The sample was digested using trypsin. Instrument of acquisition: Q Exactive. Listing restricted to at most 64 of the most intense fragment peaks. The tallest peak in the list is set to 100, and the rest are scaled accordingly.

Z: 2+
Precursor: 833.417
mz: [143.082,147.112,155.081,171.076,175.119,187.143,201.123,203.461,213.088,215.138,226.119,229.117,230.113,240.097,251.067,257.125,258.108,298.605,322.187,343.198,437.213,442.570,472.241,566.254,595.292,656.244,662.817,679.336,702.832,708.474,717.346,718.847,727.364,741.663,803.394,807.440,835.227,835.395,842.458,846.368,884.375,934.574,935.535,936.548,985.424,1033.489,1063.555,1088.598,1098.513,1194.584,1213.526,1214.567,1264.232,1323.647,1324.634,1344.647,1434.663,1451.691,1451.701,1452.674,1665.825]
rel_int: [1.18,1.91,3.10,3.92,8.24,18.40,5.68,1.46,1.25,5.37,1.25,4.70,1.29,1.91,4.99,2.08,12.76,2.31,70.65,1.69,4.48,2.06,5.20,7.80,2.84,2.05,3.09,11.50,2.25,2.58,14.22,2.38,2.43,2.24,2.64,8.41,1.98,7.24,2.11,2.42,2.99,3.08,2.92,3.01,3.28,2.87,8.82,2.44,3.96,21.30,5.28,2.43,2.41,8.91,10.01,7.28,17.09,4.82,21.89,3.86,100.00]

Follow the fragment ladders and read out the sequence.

The neutral mass is 1664.819 Da for the 2+ precursor at m/z 833.417.

y series, reading in from the C-terminus, initial value water plus a proton (19.018):
y1 175.119: +156.101 = R
y2 322.187: +147.068 = F
y3 437.213: +115.026 = D
y4 566.254: +129.041 = E
y5 679.336: +113.082 = L/I
y6 807.440: +128.104 = K
y8 1063.555: +256.115 = perhaps Q + Q
y9 1194.584: +131.029 = M
y11 1451.691: +257.107 = perhaps A + W, or E + Q (order unknown)
Subtract the last y ion from the whole peptide (MH+): 214.14 = perhaps L/I + T (order unknown)

b series read N-terminus first; origin at a proton (1.007):
b2 215.138: +214.131 = perhaps L/I + T (order unknown)
b3 343.198: +128.060 = Q
b4 472.241: +129.043 = E
b? 1344.647: +872.406 = an unassigned stretch
From the last b ion to the whole peptide (MH+ - H2O): 303.17 = perhaps F + R (order unknown)

These singly charged ions give only part of the sequence: <gap 214.131>QEM<gap 256.115>KLEDFR. Any L could be I.

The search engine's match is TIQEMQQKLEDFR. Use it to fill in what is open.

TI weighs 214.132, for the gap of 214.131.
QQ weighs 256.117, for the gap of 256.115.
Peptide mass: 1664.819 Da (calculated).

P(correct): 0.99
Assigned peaks:
  1665.825 p
  322.187 y2
  1194.584 y9
  187.143 a2
  1434.663 y11-NH3
  717.346 y11-H2O(2+)
  258.108 QE internal
  679.336 y5
  1323.647 y10
  1063.555 y8
  807.440 y6
  175.119 y1
  566.254 y4
  1344.647 b11
  215.138 b2
  472.241 b4
  1451.691 y11
  437.213 y3
  257.125 QQ internal
  240.097 QE-H2O internal
  343.198 b3
  230.113 QE-CO internal